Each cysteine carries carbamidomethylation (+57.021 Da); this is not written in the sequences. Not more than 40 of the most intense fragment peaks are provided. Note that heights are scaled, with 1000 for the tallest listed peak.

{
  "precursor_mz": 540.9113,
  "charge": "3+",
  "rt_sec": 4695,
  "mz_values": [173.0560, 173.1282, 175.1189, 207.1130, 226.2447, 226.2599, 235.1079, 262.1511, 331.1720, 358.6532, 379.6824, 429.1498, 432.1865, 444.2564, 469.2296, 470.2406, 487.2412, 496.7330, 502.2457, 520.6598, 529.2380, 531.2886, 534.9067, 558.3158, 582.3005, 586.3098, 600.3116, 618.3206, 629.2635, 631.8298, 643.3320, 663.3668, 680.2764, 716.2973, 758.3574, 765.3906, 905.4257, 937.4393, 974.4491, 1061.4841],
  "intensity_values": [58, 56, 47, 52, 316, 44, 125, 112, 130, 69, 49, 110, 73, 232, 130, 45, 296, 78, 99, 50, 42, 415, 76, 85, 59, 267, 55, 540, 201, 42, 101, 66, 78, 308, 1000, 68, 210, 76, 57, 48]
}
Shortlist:
#1 RGWSVGDFSSLS(ph)SR - moderate
#2 RGWSVGDFSSLSS(ph)R - very low
Too few site-determining ions to place the modification firmly.
Source protein: At2g44010 (At2g44010, O80571)
Organism: Arabidopsis thaliana
Precursor neutral mass: 1619.712 Da
Peak annotations (best match): y1+ 175.1189, y2+ 262.1511, y3+ 429.1498, y5+ 629.2635, y6+ 716.2973, y6++ 358.6532, y7++ 432.1865, b4+ 487.2412, b5+ 586.3098, b6+ 643.3320, b7+ 758.3574, b7++ 379.6824, b8+ 905.4257, b9++ 496.7330, y3-H3PO4+ 331.1720, y4-H3PO4+ 444.2564, y5-H3PO4+ 531.2886, y6-H3PO4+ 618.3206, y7-H3PO4+ 765.3906, y9-H3PO4+ 937.4393, b4-H2O+ 469.2296, b9-H2O+ 974.4491, b10-H2O+ 1061.4841, a5+ 558.3158, precursor-H2O+++ 534.9067, int(GD) 173.0560, int(FS-CO) 207.1130, int(FS) 235.1079

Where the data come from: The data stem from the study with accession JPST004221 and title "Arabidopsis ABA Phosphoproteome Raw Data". The origin of the sample is Arabidopsis thaliana. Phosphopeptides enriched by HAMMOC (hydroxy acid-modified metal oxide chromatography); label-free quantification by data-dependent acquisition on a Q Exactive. Sample conditions: strain: Col-0; genotype: wild type; material: root; treatment: abscisic acid (ABA); dose: 50 µM; time: 0 min; extract: phosphopeptide enrichment (HAMMOC). Protease used: trypsin. How were the spectra acquired? On Q Exactive, using HCD.